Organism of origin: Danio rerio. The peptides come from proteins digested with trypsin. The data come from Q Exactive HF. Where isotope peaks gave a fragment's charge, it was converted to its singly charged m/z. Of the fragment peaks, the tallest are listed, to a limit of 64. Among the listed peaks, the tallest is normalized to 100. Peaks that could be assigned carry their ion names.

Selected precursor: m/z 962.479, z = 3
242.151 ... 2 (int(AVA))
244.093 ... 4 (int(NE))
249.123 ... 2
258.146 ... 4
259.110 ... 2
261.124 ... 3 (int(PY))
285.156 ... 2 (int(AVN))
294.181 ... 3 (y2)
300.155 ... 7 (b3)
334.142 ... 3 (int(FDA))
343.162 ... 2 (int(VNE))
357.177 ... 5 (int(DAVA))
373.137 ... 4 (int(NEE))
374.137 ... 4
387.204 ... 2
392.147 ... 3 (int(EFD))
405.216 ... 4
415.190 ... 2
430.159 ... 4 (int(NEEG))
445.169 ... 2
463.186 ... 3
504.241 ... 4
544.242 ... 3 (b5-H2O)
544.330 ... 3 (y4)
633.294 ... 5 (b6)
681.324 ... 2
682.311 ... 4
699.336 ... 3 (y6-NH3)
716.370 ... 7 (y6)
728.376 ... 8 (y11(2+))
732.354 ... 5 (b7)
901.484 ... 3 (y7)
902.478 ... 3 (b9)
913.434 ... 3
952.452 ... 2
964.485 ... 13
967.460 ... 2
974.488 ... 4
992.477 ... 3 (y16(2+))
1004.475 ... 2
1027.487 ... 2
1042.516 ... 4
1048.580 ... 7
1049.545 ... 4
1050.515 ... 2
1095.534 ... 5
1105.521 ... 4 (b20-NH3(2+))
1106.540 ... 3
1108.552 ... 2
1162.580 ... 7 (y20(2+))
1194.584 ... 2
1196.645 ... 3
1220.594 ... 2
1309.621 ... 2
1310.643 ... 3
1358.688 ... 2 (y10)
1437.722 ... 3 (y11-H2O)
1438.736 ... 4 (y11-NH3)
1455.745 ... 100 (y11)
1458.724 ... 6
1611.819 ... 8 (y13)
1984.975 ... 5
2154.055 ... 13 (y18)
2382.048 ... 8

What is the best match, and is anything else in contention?
GIEFDAVAVNEEGVPYFFK[Carbamidomethyl]GDHLFK
Confidence in the match: fairly confident, 85%
Alternatives: none found